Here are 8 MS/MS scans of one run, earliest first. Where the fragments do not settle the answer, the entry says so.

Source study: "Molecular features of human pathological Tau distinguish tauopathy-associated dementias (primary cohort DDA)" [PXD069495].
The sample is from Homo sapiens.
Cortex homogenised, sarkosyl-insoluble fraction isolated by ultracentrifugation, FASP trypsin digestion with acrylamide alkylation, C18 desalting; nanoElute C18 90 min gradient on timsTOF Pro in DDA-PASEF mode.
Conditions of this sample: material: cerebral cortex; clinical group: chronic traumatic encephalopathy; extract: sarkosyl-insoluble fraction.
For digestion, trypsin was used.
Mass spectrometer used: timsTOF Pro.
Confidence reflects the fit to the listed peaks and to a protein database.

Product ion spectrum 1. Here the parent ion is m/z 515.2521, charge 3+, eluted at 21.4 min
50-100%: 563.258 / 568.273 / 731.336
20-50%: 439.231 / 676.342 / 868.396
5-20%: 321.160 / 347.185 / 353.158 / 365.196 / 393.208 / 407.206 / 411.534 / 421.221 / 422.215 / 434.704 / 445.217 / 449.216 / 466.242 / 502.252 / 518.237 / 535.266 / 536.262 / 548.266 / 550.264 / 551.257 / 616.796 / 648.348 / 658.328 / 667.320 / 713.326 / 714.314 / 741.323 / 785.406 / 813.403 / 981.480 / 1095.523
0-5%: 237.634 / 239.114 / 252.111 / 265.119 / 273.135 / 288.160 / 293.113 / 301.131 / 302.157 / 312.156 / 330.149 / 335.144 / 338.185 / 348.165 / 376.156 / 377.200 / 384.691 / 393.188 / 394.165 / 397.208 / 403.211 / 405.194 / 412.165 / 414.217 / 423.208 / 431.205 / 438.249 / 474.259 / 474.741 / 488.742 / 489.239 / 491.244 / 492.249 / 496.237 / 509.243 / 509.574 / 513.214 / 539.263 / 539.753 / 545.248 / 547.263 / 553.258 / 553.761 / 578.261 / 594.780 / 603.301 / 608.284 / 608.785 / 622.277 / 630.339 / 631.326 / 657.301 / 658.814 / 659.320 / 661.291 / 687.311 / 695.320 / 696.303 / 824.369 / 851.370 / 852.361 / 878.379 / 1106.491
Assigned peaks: 338.185 y2 +YR | 439.231 y3 +T | 568.273 y4 +E | 731.336 y5 +Y | 868.396 y6 +H | 434.704 y6²⁺ | 981.480 y7 +I | 491.244 y7²⁺ | 1095.523 y8 +N | 548.266 y8²⁺ | 616.796 y9²⁺ +H | 411.534 y9³⁺ | 667.320 y10²⁺ +T | 445.217 y10³⁺ | 312.156 b3 +(pyro)-EVT | 449.216 b4 +H | 563.258 b5 +N | 676.342 b6 +I | 813.403 b7 +H | 407.206 b7²⁺ | 553.258 b9²⁺ +YE | 321.160 y2-NH3 | 421.221 y3-H2O | 550.264 y4-H2O | 713.326 y5-H2O | 714.314 y5-NH3 | 851.370 y6-NH3 | 539.263 y8-H2O²⁺ | 539.753 y8-NH3²⁺ | 608.284 y9-NH3²⁺ | 431.205 b4-H2O | 545.248 b5-H2O | 658.328 b6-H2O | 659.320 b6-NH3 | 594.780 b10-H2O²⁺ | 535.266 a5 | 648.348 a6 | 785.406 a7 | 509.243 precursor-H2O³⁺ | 509.574 precursor-NH3³⁺ | 239.114 int TH | 252.111 int HN | 265.119 int TY | 273.135 int HY-CO | 293.113 int YE | 301.131 int HY | 335.144 int THN-H2O | 353.158 int THN | 365.196 int HNI | 394.165 int YET | 414.217 int IHY | 466.242 int THNI | 502.252 int HNIH | 553.761 b9²⁺ 13C | 608.785 y9-NH3²⁺ 13C
Proposed peptide: (pyro)-EVTHNIHYETYR (75%)
Measured neutral mass: 1542.734 Da

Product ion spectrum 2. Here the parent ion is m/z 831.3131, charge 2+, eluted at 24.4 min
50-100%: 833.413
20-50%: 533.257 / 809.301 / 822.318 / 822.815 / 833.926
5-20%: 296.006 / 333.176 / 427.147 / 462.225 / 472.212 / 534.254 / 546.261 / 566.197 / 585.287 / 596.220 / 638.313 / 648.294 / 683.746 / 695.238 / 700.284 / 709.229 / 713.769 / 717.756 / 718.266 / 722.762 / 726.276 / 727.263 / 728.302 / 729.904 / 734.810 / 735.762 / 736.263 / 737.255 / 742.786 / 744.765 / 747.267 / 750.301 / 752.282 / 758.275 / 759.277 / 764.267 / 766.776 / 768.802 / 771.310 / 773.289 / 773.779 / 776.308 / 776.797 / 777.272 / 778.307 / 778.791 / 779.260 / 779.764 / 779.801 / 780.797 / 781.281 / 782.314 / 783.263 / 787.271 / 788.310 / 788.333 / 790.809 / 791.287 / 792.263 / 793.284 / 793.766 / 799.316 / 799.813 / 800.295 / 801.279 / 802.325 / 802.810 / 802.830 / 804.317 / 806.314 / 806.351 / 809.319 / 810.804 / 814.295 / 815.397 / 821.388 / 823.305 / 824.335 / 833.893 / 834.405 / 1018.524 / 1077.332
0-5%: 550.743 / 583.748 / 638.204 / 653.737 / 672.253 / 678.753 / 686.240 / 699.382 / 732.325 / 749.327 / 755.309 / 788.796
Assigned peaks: -
Proposed peptide: unassigned
Measured neutral mass: 1660.612 Da

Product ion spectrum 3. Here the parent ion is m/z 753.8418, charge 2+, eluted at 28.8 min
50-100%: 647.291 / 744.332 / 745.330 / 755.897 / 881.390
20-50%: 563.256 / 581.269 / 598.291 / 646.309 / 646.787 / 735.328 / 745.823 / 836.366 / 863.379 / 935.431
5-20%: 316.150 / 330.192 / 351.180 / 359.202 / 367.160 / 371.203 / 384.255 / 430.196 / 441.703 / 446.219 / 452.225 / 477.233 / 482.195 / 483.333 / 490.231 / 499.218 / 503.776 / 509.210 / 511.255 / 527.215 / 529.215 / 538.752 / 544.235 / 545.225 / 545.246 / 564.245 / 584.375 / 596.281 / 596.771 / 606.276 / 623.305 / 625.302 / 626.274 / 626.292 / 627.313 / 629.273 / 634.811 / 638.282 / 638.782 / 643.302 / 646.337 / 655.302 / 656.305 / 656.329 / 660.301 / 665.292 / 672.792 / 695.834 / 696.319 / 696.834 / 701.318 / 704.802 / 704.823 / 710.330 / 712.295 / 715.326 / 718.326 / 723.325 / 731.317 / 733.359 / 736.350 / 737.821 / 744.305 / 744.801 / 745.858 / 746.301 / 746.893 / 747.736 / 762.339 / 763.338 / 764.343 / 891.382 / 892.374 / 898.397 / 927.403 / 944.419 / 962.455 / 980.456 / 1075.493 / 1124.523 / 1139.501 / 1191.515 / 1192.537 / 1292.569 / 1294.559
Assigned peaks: 452.225 y3 +NYR | 581.269 y4 +E | 744.332 y5 +Y | 881.390 y6 +H | 980.456 y7 +V | 1191.515 y9 +NN(-nh3) | 1292.569 y10 +T | 646.787 y10²⁺ | 696.319 y11²⁺ +V | 316.150 b3 +DVT | 430.196 b4 +N | 527.215 b5 +N(-nh3) | 626.274 b6 +V | 763.338 b7 +H | 563.256 y4-H2O | 564.245 y4-NH3 | 863.379 y6-H2O | 962.455 y7-H2O | 638.282 y10-NH3²⁺ | 746.301 b7-NH3 | 499.218 a5 | 745.330 precursor-NH3²⁺ | 638.782 y10-NH3²⁺ 13C | 647.291 y10²⁺ 13C
Proposed peptide: DVTNN(-nh3)VHYENYR (55%); else DVTN(-nh3)NVHYENYR (15%)
Same sequence; the site is what is uncertain.
Measured neutral mass: 1505.669 Da

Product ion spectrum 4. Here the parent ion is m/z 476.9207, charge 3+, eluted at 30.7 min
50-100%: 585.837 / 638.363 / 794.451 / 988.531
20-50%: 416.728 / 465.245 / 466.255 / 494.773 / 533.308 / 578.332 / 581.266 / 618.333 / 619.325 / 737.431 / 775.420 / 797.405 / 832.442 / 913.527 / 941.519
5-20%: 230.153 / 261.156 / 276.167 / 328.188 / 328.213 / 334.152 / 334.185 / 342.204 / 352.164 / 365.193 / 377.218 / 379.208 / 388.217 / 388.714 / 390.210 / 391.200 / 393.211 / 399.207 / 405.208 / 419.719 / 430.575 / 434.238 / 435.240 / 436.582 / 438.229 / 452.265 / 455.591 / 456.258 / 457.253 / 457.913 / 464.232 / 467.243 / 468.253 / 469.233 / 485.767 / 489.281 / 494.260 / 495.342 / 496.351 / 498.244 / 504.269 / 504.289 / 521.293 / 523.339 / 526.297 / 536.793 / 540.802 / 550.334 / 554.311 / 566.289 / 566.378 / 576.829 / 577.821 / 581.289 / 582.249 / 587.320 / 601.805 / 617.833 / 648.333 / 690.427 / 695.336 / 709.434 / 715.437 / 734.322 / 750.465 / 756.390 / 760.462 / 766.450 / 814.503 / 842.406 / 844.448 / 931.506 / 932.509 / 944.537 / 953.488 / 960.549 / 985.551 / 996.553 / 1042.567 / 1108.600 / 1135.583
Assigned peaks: 498.244 y4 | 617.833 y11²⁺ | 457.913 y12³⁺ +H | 365.193 b4 | 521.293 b5 +R | 261.156 b5²⁺ | 832.442 b8 +PVD | 416.728 b8²⁺ | 931.506 b9 +V | 466.255 b9²⁺ | 988.531 b10 +G | 494.773 b10²⁺ | 1135.583 b11 +F | 377.218 y3-CH4SO | 434.238 y4-CH4SO | 533.308 y5-CH4SO | 648.333 y6-CH4SO | 585.837 y11-CH4SO²⁺ | 504.269 b5-NH3 | 457.253 b9-H2O²⁺ | 485.767 b10-H2O²⁺ | 468.253 int RPVD
Proposed peptide: GHGLRPVDVGFM(ox)K (95%)
Formula: C63H101N19O17S
Matched intensity: 30%
Backbone bonds with an ion: 8 of 12
Protein: Septin-5 (SEPTIN5, Q99719)
Protein positions: 164-176
Measured neutral mass: 1427.740 Da

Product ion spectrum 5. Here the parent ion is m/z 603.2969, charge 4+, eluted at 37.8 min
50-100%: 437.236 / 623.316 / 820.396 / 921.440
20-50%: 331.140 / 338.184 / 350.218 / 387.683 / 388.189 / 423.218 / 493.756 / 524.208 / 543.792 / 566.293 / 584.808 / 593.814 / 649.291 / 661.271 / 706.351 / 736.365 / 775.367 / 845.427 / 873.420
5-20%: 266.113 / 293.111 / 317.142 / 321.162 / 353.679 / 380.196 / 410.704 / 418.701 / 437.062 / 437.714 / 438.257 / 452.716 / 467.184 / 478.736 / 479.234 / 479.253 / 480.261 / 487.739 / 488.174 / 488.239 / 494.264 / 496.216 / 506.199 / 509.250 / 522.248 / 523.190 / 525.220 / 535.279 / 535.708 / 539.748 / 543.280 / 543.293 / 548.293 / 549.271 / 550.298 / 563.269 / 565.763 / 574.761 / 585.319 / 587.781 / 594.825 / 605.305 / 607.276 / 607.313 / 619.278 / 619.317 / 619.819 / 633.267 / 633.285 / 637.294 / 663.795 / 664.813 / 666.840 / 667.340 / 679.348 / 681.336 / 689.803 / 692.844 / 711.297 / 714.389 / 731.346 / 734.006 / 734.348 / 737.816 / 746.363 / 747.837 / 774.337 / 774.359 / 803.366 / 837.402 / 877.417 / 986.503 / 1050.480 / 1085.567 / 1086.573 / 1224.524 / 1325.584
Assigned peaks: 338.184 y2 +YR | 566.293 y4 +EV | 623.316 y5 +G | 706.351 y6 +T(-h2o) | 353.679 y6²⁺ | 820.396 y7 +N | 410.704 y7²⁺ | 921.440 y8 +T | 1050.480 y9 +E | 1224.524 y10 +C(pam) | 1325.584 y11 +T | 350.218 b3 +VLH | 479.253 b4 +E | 550.298 b5 +A | 679.348 b6 +E | 736.365 b7 +G | 873.420 b8 +H | 986.503 b9 +I | 493.756 b9²⁺ | 1085.567 b10 +V | 543.293 b10²⁺ | 593.814 b11²⁺ +T | 549.271 y4-NH3 | 605.305 y5-H2O | 803.366 y7-NH3 | 452.716 y8-NH3²⁺ | 584.808 b11-H2O²⁺ | 845.427 a8 | 380.196 int LHE | 1086.573 b10 13C
Proposed peptide: VLHEAEGHIVTC(pam)ETNT(-h2o)GEVYR (90%)
Formula: C103H160N30O35S
Matched intensity: 44%
Backbone bonds with an ion: 16 of 20
Protein: Small nuclear ribonucleoprotein Sm D3 (SNRPD3, P62318)
Protein positions: 9-29
Measured neutral mass: 2409.158 Da

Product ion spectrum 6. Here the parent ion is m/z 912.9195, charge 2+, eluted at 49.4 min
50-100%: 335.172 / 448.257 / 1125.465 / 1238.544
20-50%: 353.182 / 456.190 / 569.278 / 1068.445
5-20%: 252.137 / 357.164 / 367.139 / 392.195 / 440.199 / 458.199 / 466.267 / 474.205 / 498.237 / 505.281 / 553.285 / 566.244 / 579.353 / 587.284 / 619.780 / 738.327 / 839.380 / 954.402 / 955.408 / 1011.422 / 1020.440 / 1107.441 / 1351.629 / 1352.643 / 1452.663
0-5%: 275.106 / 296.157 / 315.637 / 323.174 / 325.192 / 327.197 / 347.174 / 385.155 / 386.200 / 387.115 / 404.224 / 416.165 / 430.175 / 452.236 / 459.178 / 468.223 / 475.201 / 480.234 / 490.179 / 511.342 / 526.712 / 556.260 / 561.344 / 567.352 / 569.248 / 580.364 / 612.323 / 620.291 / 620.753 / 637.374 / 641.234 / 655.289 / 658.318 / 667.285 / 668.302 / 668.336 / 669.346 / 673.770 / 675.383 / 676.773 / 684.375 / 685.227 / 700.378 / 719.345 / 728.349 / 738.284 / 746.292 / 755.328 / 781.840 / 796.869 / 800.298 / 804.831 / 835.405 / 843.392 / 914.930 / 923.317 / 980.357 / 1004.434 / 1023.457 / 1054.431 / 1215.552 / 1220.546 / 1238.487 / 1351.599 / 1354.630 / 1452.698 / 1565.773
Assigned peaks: 392.195 y3 +C(pam)AK | 566.244 y4 +C(pam) | 667.285 y5 +T | 738.327 y6 +A | 839.380 y7 +T | 954.402 y8 +D | 1011.422 y9 +G | 1068.445 y10 +G | 1125.465 y11 +G | 1238.544 y12 +I | 619.780 y12²⁺ | 1351.629 y13 +I | 1452.698 y14 +T | 1565.773 y15 +I | 474.205 b4 | 587.284 b5 +I | 700.378 b6 +I | 1107.441 y11-H2O | 1220.546 y12-H2O | 456.190 b4-H2O | 569.278 b5-H2O | 955.408 y8 13C | 1352.643 y13 13C
Proposed peptide: (fo)-GC(pam)ITIIGGGDTATC(pam)C(pam)AK (90%)
Formula: C73H125N21O27S3
Matched intensity: 48%
Backbone bonds with an ion: 13 of 16
Protein: Phosphoglycerate kinase 1 (PGK1, P00558)
Protein positions: 366-382
Measured neutral mass: 1823.824 Da

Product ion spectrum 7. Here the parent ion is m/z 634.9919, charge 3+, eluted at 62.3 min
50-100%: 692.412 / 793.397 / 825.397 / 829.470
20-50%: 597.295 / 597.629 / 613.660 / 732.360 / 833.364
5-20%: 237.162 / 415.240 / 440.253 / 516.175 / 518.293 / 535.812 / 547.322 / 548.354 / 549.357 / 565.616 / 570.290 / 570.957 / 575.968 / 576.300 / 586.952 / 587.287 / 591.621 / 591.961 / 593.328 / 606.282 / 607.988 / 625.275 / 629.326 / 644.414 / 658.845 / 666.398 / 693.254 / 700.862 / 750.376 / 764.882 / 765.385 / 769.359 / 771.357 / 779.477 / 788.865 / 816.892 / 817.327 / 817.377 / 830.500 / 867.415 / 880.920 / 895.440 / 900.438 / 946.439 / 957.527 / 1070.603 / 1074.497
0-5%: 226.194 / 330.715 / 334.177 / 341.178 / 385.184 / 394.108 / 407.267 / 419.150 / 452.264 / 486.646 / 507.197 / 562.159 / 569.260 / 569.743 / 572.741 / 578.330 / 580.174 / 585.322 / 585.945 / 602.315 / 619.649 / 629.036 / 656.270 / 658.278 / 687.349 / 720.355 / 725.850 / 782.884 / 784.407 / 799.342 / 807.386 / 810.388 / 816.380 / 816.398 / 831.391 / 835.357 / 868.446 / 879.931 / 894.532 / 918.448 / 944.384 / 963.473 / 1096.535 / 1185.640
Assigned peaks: 548.354 y4 | 692.412 y6 +GS | 829.470 y7 +H | 415.240 y7²⁺ | 957.527 y8 +Q | 1070.603 y9 +L | 535.812 y9²⁺ | 1185.640 y10 +D | 593.328 y10²⁺ | 658.845 y11²⁺ +M | 587.287 b5 | 946.439 b8 +MDL | 1074.497 b9 +Q | 606.282 b10²⁺ +H | 725.850 b13-H2O²⁺ | 918.448 a8
Proposed peptide: (fo)-LKGEMMDLQHGSLFLR (65%)
Measured neutral mass: 1901.954 Da

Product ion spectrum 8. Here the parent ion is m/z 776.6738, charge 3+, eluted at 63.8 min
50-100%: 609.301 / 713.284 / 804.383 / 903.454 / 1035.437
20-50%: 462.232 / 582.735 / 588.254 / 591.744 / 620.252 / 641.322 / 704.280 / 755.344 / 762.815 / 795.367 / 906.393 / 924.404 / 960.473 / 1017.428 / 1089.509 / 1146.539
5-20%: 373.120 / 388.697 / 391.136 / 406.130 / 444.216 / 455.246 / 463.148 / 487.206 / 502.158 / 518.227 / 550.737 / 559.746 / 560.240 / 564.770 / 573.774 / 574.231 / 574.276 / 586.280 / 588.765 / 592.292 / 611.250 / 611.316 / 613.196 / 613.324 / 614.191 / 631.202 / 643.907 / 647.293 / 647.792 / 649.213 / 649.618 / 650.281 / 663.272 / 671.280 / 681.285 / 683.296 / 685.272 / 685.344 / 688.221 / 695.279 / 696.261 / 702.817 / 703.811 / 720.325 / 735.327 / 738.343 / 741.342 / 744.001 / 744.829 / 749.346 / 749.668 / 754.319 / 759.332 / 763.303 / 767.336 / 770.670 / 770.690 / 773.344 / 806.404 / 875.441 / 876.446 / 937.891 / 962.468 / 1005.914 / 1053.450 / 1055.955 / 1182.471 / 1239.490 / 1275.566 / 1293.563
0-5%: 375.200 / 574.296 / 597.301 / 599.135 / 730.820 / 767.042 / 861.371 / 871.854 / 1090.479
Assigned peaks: 375.200 y3 +EAR | 462.232 y4 +S | 609.301 y5 +F | 738.343 y6 +E | 795.367 y7 +G | 924.404 y8 +E | 1035.437 y9 +E(-h2o) | 518.227 y9²⁺ | 1182.471 y10 +M(ox) | 591.744 y10²⁺ | 1239.490 y11 +G | 620.252 y11²⁺ | 713.284 y13²⁺ +GE | 762.815 y14²⁺ +V | 1005.914 y17²⁺ +HWY | 455.246 b4 | 641.322 b5 +W | 804.383 b6 +Y | 903.454 b7 +V | 960.473 b8 +G | 1089.509 b9 +E | 1146.539 b10 +G | 573.774 b10²⁺ | 1293.563 b11 +M(ox) | 647.293 b11²⁺ | 702.817 b12²⁺ +E(-h2o) | 767.336 b13²⁺ +E | 444.216 y4-H2O | 720.325 y6-H2O | 906.393 y8-H2O | 1017.428 y9-H2O | 559.746 y10-CH4SO²⁺ | 582.735 y10-H2O²⁺ | 588.254 y11-CH4SO²⁺ | 611.250 y11-H2O²⁺ | 681.285 y13-CH4SO²⁺ | 704.280 y13-H2O²⁺ | 730.820 y14-CH4SO²⁺ | 754.319 y14-NH3²⁺ | 564.770 b10-H2O²⁺ | 1275.566 b11-H2O | 613.324 a5 | 755.344 precursor-CH4SO³⁺ | 770.670 precursor-H2O³⁺ | 586.280 int VHWY | 574.276 b10²⁺ 13C
Proposed peptide: AFVHWYVGEGM(ox)E(-h2o)EGEFSEAR (70%); else AFVHWYVGEGM(ox)EE(-h2o)GEFSEAR (20%)
Same sequence; the site is what is uncertain.
Measured neutral mass: 2327.000 Da